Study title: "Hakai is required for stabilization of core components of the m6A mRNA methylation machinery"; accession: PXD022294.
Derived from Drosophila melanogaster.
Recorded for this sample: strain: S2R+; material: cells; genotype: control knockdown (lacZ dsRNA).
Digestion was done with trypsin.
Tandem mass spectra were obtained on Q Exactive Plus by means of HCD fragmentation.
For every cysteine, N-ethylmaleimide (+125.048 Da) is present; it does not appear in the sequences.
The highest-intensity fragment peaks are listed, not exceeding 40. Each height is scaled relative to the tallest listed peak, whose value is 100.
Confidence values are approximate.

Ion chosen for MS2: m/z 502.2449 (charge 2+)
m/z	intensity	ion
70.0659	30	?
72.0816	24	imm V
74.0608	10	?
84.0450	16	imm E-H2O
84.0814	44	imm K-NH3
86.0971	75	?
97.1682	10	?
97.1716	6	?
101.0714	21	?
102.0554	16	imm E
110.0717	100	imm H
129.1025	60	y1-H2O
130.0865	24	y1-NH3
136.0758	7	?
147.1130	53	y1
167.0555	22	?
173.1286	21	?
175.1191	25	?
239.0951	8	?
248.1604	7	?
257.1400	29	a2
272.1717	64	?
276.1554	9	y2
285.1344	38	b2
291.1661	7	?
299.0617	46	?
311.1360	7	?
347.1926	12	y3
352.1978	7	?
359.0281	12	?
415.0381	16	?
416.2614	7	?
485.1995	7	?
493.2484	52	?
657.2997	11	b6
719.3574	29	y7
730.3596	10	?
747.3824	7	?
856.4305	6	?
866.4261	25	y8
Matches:
1) HFSVADAEK | confident, 99%
Modifications: none; Molecular formula: C44H66N12O15; Precursor error: -1.8 ppm; Cleavages seen: 5 of 8; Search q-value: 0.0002; Protein: Importin-9 (Ipo9, Q9VGP4); Residues: 422-430; Observed mass: 1002.475 Da; Residues the ladder does not order: S3-D6